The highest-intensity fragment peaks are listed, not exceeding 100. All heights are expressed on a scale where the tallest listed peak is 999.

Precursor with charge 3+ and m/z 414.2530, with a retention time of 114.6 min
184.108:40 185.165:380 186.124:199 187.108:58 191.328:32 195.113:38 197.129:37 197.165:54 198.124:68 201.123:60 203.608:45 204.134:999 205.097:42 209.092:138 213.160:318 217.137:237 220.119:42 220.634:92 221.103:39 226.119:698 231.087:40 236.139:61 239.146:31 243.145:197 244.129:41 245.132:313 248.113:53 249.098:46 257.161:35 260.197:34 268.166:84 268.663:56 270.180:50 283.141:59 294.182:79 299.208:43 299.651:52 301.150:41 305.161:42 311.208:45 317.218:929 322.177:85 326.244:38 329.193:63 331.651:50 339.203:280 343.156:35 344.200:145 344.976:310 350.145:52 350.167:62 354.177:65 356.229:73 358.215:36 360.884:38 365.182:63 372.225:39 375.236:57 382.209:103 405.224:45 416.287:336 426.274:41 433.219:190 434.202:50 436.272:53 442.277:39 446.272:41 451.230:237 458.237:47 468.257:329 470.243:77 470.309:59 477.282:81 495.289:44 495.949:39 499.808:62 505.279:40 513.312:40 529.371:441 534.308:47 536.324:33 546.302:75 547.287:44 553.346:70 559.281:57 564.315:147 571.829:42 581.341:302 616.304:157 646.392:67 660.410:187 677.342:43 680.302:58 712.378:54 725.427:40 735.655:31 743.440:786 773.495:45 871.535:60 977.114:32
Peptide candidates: {"NKPQIMLVLGK": 0.99}
Calculated monoisotopic mass: 1239.7373 Da
Mass error: -0.1 ppm
Explained intensity: 59%
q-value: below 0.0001
Source protein: Peptidase, M16 family (CT1548, Q8KC77)
Order not fixed by the main ion series: N1-K2, P3-Q4, G10-K11
Annotation:
- y2, 204.134
- y3, 317.218
- b2-NH3, 226.119
- y5, 529.371
- int LV-CO, 185.165
- y4, 416.287
- b4, 468.257
- int LV, 213.160
- int IM, 245.132
- b5, 581.341
- int PQI, 339.203
- int IM-CO, 217.137
- b4-NH3, 451.230
- y2-H2O, 186.124
- b2, 243.145
- y6, 660.410
- b5-NH3, 564.315
- int MLV, 344.200
- int PQIM, 470.243
- a5, 553.346
- y9^2, 499.808
- y2-NH3, 187.108
- b6, 712.378
- int VLG, 270.180
- y7, 773.495
- y3-H2O, 299.208
- int LVL, 326.244
- int IML, 358.215

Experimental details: Sample species: Chlorobaculum tepidum TLS. The protease here was trypsin. Fragmentation mode: HCD.